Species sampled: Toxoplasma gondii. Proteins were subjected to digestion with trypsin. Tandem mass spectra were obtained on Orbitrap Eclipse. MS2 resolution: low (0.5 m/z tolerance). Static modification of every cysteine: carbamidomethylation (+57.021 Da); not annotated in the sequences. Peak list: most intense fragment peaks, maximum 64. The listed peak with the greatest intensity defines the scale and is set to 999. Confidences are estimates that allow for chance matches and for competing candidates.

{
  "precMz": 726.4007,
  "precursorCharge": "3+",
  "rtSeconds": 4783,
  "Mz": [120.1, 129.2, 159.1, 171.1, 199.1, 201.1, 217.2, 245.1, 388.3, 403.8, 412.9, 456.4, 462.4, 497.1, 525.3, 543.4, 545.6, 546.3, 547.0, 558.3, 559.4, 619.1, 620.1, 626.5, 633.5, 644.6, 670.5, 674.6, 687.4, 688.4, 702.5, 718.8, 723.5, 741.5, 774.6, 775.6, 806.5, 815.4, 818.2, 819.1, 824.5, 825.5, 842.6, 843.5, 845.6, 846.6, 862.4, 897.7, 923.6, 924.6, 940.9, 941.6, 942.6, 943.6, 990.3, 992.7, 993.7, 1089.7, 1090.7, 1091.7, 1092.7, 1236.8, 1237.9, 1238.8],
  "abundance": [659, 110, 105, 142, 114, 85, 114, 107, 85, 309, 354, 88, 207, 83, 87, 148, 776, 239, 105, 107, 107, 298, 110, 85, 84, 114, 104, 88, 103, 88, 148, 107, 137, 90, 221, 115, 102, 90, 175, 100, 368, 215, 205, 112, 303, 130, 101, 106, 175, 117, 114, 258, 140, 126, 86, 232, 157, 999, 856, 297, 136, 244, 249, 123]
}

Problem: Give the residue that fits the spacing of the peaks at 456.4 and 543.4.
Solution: A gap of 87.0 fits serine (S), residue mass 87.0.

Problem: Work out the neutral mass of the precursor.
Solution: First m/z − 1.00728, then × 3: 2176.180 Da.

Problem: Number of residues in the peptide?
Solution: Peptide length = 21 residues.

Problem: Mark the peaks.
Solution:
y10: 1089.7
y10 M+1: 1090.7
y10++: 545.6
Imm-F: 120.1
b9-H2O: 824.5
y11+++ or b9-H2O++: 412.9
y8: 845.6
y11++: 619.1
b10: 941.6
y11: 1236.8
y9: 992.7
y7: 774.6
b9-H2O M+1: 825.5
b10-H2O++: 462.4
b9: 842.6
b10-H2O: 923.6
y15++: 818.2
y9 M+1: 993.7
b6: 543.4
b14++: 702.5
a2: 171.1
b10 M+1: 942.6
b8-H2O: 723.5
y8 M+1: 846.6
b10-H2O M+1: 924.6
y7 M+1: 775.6
b2: 199.1
y18++: 940.9
b9 M+1: 843.5
y1-H2O: 129.2
y6-NH3: 670.5
y6: 687.4
b8: 741.5
b5: 456.4
y19++: 990.3
y3: 388.3
y9++: 497.1

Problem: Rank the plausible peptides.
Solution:
- TPVSASPTTVFPFASEGLLKK, 0.99

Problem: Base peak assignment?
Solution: m/z 1089.7: y10, the last 10 residues (PFASEGLLKK), charge 1+.

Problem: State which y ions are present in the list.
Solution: y3, y6, y7, y8, y9, y10, y11, y15, y18 and y19.

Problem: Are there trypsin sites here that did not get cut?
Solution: 1 skipped, after K20.